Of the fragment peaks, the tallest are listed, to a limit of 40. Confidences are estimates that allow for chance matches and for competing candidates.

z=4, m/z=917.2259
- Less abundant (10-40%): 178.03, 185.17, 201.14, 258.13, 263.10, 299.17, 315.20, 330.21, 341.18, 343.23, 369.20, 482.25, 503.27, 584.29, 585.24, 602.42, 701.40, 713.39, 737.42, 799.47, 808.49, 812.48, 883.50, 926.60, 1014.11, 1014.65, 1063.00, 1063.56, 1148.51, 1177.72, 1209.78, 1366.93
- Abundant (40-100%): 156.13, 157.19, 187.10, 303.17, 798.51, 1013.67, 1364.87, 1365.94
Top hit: AISNNEADAVTLDGGLVYEAGLKPNNLKPVVAEFH [0.90]
PTMs: none | Elemental formula: C163H257N43O53 | Calculated mass: 3664.8737 Da | Matched intensity: 51% | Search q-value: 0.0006 | Neutral mass: 3664.874 Da
Assignments:
ion	m/z
y7	798.51
y1	156.13
y2	303.17
y12	1364.87
y18++	1013.67
y12 isotope	1365.94
y7 isotope	799.47
y19++	1063.00
y21++	1148.51
y5	602.42
y4	503.27
b2	185.17
y8	926.60
b6++	315.20
b4-NH3	369.20
y5-H2O	584.29
b5-H2O	482.25
y6	701.40

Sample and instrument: Digestion protease: trypsin. Fragmentation by HCD. The fragment scans are low resolution (about ±0.5 m/z).